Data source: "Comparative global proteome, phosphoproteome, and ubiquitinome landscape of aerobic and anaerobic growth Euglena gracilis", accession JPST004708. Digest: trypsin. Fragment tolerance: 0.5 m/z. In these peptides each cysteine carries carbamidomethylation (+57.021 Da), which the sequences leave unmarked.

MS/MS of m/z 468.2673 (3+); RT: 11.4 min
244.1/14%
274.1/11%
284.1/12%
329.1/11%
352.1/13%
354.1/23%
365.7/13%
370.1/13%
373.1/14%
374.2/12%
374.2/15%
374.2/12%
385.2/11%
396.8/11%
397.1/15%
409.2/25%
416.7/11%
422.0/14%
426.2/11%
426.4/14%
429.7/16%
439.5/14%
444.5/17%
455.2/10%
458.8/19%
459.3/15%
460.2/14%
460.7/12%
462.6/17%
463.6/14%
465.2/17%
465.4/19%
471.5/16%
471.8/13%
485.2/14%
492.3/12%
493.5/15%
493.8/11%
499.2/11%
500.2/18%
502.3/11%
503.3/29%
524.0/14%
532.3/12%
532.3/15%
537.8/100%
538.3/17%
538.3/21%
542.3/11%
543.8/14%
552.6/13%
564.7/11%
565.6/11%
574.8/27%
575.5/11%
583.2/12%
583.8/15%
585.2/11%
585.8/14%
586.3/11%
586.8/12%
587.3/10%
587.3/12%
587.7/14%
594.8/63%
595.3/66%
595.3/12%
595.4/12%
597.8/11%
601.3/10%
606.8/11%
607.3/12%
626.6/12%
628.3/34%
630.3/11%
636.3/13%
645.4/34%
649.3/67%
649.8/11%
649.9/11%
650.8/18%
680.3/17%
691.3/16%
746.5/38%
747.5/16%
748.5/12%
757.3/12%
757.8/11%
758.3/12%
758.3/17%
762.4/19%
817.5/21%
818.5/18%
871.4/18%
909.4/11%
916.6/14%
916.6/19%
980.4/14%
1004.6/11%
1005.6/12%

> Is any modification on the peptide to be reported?
No.

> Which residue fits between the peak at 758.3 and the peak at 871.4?
That is a gap of 113.1, so it matches leucine or isoleucine (L/I) (residue mass 113.1).

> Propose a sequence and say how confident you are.
DVNASVATIKTKR
ID confidence: very high, 99%

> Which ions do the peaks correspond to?
329.1 = b3 or b7++ | 409.2 = y7++ | 458.8 = y8++ | 500.2 = b10++ | 502.3 = y9++ | 532.3 = y4 | 537.8 = y10++ | 595.3 = y11++ | 645.4 = y5 | 746.5 = y6 | 747.5 = y6 iso1 | 758.3 = b8 | 817.5 = y7 | 871.4 = b9 | 916.6 = y8

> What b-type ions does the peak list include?
b8, b9 and b10.